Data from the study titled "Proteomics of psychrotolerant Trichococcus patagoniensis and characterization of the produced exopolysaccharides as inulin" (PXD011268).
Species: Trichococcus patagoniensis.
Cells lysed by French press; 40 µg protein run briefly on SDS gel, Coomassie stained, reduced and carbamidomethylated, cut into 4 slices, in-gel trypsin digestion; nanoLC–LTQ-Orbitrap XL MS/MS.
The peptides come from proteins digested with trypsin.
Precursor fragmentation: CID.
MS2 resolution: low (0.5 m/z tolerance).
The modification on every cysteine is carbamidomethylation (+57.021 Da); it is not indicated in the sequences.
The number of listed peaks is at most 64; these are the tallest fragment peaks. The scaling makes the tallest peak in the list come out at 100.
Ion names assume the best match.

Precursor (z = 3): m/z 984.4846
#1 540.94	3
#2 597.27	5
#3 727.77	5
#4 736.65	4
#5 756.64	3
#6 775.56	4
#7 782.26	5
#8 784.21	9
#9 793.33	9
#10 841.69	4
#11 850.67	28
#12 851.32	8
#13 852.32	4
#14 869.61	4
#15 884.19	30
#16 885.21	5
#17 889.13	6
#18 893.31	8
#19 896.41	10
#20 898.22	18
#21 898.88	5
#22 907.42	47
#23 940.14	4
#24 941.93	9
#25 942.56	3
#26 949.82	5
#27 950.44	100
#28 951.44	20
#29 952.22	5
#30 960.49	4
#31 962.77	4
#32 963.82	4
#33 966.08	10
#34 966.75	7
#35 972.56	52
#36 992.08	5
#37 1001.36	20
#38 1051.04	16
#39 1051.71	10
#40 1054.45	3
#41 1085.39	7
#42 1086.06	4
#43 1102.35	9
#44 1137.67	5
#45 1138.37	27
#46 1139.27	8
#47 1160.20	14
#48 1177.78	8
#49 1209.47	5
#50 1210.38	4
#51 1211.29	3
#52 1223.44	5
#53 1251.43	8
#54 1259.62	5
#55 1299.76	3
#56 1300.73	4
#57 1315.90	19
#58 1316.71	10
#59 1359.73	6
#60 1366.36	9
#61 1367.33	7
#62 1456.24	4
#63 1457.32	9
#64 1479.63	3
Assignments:
ion	m/z
y5	597.27
y7 +GQ	782.26
y9 +PA	950.44
y11 +ST	1138.37
y12 +I	1251.43
y13 +D	1366.36
y14 +I	1479.63
y18^2	896.41
y24^2	1223.44
b11	1160.20
b15^2	736.65
b16^2 +I	793.33
b17^2 +D	850.67
b18^2 +I	907.42
b20^2 +ST	1001.36
b22^2 +PA	1085.39
b24^2 +GQ	1177.78
b25^2 +Y	1259.62
b26^2 +L	1315.90
b18-H2O^2	898.22
b19-H2O^2	941.93
b16-H2O^2 or y15^2	784.21
y9 13C	951.44
y11 13C	1139.27
y13 13C	1367.33
Hits: {"FGDSVTTDHISPAGSIDISTPAGQYLSSK": "99%"}
Mods: none | Chemical formula: C128H199N33O47 | Intensity explained: 58% | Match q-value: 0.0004 | Organism: Trichococcus patagoniensis | Measured neutral mass: 2950.432 Da | Order not fixed by the main ion series: F1-V5, T6-S11, P12-S15, S19-T20, P21-A22, G23-Q24, S27-K29